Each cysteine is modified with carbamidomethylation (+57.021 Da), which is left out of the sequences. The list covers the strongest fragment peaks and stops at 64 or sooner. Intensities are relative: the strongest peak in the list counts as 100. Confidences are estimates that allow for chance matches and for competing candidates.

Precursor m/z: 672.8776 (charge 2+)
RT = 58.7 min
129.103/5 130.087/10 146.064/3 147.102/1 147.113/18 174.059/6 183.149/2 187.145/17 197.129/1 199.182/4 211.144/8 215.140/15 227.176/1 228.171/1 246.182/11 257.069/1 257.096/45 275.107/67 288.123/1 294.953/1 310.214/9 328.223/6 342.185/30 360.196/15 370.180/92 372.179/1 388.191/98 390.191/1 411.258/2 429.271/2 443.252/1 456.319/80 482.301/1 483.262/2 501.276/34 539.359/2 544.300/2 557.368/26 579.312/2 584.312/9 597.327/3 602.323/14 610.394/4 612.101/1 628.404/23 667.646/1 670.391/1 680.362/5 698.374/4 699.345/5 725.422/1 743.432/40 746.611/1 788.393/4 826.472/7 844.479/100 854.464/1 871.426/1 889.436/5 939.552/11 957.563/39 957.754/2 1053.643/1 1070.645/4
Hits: {"(+42.01)-MTLLTDATPLVK": 0.99}
Formula: C60H105N13O19S; Calculated monoisotopic mass: 1343.7370 Da; Precursor mass error: +2.7 ppm; Backbone bonds with an ion: 10 of 11; Protein: Palmitoyltransferase ZDHHC19 (ZDHHC19, Q8WVZ1); Location: 1-12; Organism: Homo sapiens; Measured neutral mass: 1343.741 Da; Stretches of unproven order: P9-L10
Labelled peaks: 147.113 = y1, 246.182 = y2, 456.319 = y4, 557.368 = y5, 628.404 = y6, 743.432 = y7, 844.479 = y8, 957.563 = y9, 1070.645 = y10, 174.059 = b1, 275.107 = b2, 388.191 = b3, 501.276 = b4, 602.323 = b5, 788.393 = b7, 889.436 = b8, 129.103 = y1-H2O, 130.087 = y1-NH3, 228.171 = y2-H2O, 539.359 = y5-H2O, 610.394 = y6-H2O, 725.422 = y7-H2O, 826.472 = y8-H2O, 939.552 = y9-H2O, 257.096 = b2-H2O, 370.180 = b3-H2O, 483.262 = b4-H2O, 584.312 = b5-H2O, 699.345 = b6-H2O, 871.426 = b8-H2O, 146.064 = a1, 360.196 = a3, 183.149 = internal-PL-CO, 187.145 = internal-TL-CO, 197.129 = internal-TL-H2O, 199.182 = internal-LL-CO, 211.144 = internal-PL, 215.140 = internal-TL, 227.176 = internal-LL, 310.214 = internal-PLV, 328.223 = internal-TLL, 411.258 = internal-TPLV, 429.271 = internal-TLLT, 443.252 = internal-LLTD

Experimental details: Species: Homo sapiens. Protease: trypsin. Fragmentation was done with HCD.